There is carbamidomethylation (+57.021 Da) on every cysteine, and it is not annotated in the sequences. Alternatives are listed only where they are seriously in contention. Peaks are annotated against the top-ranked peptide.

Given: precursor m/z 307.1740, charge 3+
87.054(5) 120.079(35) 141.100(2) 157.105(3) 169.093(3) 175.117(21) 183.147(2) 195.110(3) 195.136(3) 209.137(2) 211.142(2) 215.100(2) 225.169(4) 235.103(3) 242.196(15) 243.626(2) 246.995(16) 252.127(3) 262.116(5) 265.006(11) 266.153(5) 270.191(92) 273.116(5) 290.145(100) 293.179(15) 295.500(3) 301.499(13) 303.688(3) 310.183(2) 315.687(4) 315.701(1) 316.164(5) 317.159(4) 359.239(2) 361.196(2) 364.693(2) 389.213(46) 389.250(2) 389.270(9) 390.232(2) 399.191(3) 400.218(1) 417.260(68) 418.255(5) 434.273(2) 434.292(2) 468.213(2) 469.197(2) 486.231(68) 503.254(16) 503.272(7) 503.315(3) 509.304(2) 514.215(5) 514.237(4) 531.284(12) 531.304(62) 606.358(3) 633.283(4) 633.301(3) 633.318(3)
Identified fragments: 290.145 [y2], 270.191 [b2], 486.231 [y4-NH3], 417.260 [b3], 531.304 [b4], 389.213 [y3], 120.079 [immonium F], 175.117 [y1], 503.254 [y4], 242.196 [a2], 301.499 [p-NH3^3], 389.270 [a3], 266.153 [b4^2], 87.054 [immonium N], 273.116 [y2-NH3], 262.116 [int(FN)], 315.687 [b5^2], 317.159 [y5-NH3^2], 195.110 [y3^2], 633.301 [y5-NH3], 364.693 [b6-NH3^2], 209.137 [b3^2], 215.100 [int(VD)]
Top hit: RLFNVDR - very strong
Modified residues: none
Precursor mass error: -3.7 ppm
Backbone bonds with an ion: 5 of 6
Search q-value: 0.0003
Protein match: Proteasome subunit alpha type-3 (PSMA3, P25788)
Protein's organism: Homo sapiens
Order not fixed by the main ion series: R1-L2

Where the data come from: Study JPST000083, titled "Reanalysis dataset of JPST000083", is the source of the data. The sample derives from Homo sapiens. Recorded for this sample: strain: 414C2 induced pluripotent stem cell line; material: cells. Peptides were produced with trypsin as the protease. Instrument of acquisition: TripleTOF 5600.